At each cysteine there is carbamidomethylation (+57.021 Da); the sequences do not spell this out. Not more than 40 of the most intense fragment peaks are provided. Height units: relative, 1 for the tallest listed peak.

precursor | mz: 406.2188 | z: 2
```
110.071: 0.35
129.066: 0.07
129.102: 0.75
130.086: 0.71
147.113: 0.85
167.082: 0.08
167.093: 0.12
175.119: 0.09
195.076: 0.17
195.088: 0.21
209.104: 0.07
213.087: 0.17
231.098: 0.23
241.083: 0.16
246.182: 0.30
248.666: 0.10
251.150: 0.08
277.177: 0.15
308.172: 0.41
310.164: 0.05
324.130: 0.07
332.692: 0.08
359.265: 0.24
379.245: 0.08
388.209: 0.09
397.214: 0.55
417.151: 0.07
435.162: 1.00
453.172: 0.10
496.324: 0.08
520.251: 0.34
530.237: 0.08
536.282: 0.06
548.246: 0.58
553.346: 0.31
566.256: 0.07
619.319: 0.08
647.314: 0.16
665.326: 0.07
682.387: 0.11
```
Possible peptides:
- EEGHLVK - 99%
Mods: none
Explained intensity: 84%
Cleavages seen: 6 of 6
Stretches of unproven order: none
Peaks accounted for: 110.071 imm H, 129.102 y(1)-H2O, 130.086 y(1)-NH3, 147.113 y(1), 167.093 internal GH-CO, 195.088 internal GH, 231.098 a(2), 241.083 b(2)-H2O, 246.182 y(2), 248.666 y(4)++, 251.150 internal HL, 277.177 y(5)++, 308.172 internal GHL, 324.130 internal EGH, 332.692 y(6)-H2O++, 359.265 y(3), 397.214 prec-H2O++, 435.162 b(4)-H2O, 453.172 b(4), 496.324 y(4), 548.246 b(5)-H2O, 553.346 y(5), 566.256 b(5), 647.314 b(6)-H2O, 665.326 b(6), 682.387 y(6)

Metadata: Digestion: trypsin. The fragmentation method was HCD, and the measurements were made on Orbitrap Exploris 480.